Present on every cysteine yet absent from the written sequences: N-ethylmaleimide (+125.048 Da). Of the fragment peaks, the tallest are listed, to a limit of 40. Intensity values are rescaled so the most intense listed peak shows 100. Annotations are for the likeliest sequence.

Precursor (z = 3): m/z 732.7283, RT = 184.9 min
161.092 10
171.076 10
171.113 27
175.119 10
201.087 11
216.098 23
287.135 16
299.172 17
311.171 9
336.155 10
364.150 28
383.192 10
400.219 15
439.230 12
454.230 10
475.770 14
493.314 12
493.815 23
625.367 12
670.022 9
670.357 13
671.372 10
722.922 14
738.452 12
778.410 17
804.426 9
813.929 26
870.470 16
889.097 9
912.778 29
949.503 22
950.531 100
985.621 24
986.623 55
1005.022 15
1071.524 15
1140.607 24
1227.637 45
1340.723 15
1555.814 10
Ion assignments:
y5 625.367
y6 +I 738.452
y8 +PD 950.531
y8++ 475.770
y9 +W(+3.99) 1140.607
y10 +S 1227.637
y11 +L 1340.723
y13 +SQ 1555.814
y13++ 778.410
y14++ +A 813.929
y15++ +I 870.470
y17++ +SA 949.503
b2 +AV 171.113
b3 +Q 299.172
y18-NH3++ 1005.022
b5-H2O 439.230
QS internal 216.098
QSA internal 287.135
QSAI internal 400.219
Best candidate: AVQSAIASQLSW(+3.99)PDIHELVK
Match probability: 0.90
Modified residues: oxidation to kynurenine on W12
Molecular formula: C98H158N26O31
Calculated monoisotopic mass: 2195.1586 Da
Explained intensity: 57%
Bond coverage: 11 of 19
Residues whose order the peaks leave open: A1-V2, S4-A5, S8-Q9, P13-D14, H16-K20

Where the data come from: Sample origin: Drosophila melanogaster. The protease used was trypsin. The instrument in this experiment was Q Exactive Plus; ions were fragmented by HCD.